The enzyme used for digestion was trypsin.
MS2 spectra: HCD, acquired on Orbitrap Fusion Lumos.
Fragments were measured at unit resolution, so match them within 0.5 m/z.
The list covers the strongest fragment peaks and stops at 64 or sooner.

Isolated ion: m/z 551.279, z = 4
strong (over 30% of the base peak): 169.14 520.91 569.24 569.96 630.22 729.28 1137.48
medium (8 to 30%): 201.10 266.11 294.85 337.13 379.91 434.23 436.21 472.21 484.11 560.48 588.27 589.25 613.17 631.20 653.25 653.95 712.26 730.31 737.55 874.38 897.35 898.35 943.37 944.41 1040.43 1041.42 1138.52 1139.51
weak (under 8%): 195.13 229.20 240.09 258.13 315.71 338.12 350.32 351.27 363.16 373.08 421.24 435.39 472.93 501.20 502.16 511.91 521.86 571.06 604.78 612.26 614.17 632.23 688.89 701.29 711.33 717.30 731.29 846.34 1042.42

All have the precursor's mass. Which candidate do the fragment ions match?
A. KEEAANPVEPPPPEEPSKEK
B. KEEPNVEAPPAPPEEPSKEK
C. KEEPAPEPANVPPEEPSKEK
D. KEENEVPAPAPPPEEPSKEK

(D)

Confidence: 0.99
Ion assignments:
569.24  y10++
630.22  b5 or b12++
520.91  y9++
729.28  b6
1137.48  y10
1040.43  y9
943.37  y8
588.27  y5
1138.52  y10 M+1
730.31  b6 M+1
897.35  b8
1041.42  y9 M+1
613.17  b5-NH3
944.41  y8 M+1
472.21  y8++
737.55  y14++
436.21  y12+++
379.91  y10+++
294.85  y5++
653.25  y12++
898.35  b8 M+1
712.26  b6-NH3
484.11  b4-NH3
701.29  a6
501.20  b4
240.09  b2-H2O
612.26  b5-H2O
604.78  y11++
688.89  y13++
717.30  y6
315.71  b5++
846.34  y7
711.33  b6-H2O
614.17  b5-NH3 M+1